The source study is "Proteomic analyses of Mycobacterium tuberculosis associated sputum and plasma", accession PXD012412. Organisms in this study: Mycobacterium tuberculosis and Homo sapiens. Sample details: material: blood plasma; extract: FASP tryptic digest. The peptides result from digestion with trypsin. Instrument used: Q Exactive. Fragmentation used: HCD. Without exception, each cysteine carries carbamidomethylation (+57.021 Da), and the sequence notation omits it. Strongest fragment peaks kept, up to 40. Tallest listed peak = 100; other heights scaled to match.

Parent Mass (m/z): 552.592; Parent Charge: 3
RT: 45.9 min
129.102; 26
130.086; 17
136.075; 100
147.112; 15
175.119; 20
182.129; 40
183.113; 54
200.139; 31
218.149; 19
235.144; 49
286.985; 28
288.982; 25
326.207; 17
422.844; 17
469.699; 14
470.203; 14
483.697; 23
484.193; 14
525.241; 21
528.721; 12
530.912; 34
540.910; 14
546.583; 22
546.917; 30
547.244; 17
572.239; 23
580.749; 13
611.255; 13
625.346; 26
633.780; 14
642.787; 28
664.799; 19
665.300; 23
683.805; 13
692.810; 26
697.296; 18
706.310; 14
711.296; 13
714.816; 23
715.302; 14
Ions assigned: 147.112 (y1+), 218.149 (y2+), 642.787 (y12++), 714.816 (y14++), 129.102 (y1-H2O+), 130.086 (y1-NH3+), 633.780 (y12-H2O++), 706.310 (y14-NH3++), 200.139 (a2+), 546.583 (prec-H2O+++), 546.917 (prec-NH3+++)
Ranking:
1) QVGSGVTTDQVQAEAK plus a potassium ion in place of a proton (+37.956 Da), site not determined, 40%
2) something unlisted, 60%